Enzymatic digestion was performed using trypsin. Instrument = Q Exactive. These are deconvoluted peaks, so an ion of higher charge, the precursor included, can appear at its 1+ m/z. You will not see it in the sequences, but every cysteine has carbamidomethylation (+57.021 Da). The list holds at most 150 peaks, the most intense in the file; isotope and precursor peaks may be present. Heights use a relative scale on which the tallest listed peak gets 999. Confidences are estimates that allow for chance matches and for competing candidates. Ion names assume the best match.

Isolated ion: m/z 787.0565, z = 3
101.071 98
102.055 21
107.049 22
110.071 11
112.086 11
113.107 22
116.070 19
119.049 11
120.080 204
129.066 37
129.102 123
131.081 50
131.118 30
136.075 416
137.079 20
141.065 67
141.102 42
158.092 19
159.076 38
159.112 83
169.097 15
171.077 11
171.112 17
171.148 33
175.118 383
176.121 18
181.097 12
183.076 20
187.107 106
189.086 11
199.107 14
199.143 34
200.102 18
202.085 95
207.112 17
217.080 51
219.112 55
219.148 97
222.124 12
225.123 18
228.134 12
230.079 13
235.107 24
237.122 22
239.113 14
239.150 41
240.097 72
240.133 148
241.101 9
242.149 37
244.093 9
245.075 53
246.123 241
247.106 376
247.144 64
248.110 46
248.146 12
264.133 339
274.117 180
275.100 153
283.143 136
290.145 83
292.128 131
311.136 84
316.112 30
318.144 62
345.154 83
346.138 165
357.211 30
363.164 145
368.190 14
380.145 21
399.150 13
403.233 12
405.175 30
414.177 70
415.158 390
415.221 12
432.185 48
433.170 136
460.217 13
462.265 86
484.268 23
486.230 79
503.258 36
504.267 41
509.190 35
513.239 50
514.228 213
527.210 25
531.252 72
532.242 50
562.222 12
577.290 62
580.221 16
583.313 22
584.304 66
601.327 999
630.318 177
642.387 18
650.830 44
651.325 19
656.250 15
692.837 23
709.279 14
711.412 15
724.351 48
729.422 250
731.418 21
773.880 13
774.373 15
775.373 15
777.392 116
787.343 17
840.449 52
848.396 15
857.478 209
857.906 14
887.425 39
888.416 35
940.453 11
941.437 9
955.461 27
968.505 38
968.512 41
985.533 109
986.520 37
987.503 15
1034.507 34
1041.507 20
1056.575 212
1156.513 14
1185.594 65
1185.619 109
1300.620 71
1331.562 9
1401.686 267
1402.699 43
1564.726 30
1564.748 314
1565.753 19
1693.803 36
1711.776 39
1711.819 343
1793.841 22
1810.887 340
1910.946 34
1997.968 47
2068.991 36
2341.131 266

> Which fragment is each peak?
175.118: y1 +R
290.145: y2 +D
601.327: y5 +PTI
729.422: y6 +K
857.478: y7 +Q
985.533: y8 +Q
1056.575: y9 +A
1185.619: y10 +E
650.830: y11++ +D
1401.686: y12 +T
1564.748: y13 +Y
1711.819: y14 +F
1810.887: y15 +V
1034.507: y18++ +ASV
292.128: b2 +QY
363.164: b3 +A
158.092: y1-NH3
583.313: y5-H2O
584.304: y5-NH3
711.412: y6-H2O
840.449: y7-NH3
968.512: y8-NH3
484.268: y8-H2O++
692.837: y12-NH3++
773.880: y13-H2O++
774.373: y13-NH3++
1693.803: y14-H2O
274.117: b2-H2O
275.100: b2-NH3
345.154: b3-H2O
346.138: b3-NH3
432.185: b4-H2O
433.170: b4-NH3
531.252: b5-H2O
532.242: b5-NH3
630.318: b6-H2O
777.392: b7-H2O
940.453: b8-H2O
941.437: b8-NH3
1041.507: b9-H2O
101.071: a1
264.133: a2
131.081: internal AS-CO
141.065: internal AS-H2O
159.076: internal AS
159.112: internal SV-CO
169.097: internal SV-H2O
171.112: internal PT-CO
171.148: internal VV-CO
181.097: internal PT-H2O
187.107: internal SV
189.086: internal TD-CO
199.107: internal PT
199.143: internal VV
200.102: internal AQ
207.112: internal YA-CO
217.080: internal TD
219.148: internal VF-CO
235.107: internal YA
245.075: internal DE
247.144: internal VF
283.143: internal FY-CO
311.136: internal FY
316.112: internal DEA
357.211: internal ASVV
380.145: internal YTD
527.210: internal FYTD
102.055: E immonium
112.086: R-NH3 immonium
120.080: F immonium
136.075: Y immonium
137.079: Y immonium isotope
176.121: y1 isotope
248.146: internal VF isotope
1402.699: y12 isotope
1565.753: y13 isotope

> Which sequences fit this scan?
QYASVVFYTDEAQQKPTIDR (0.99)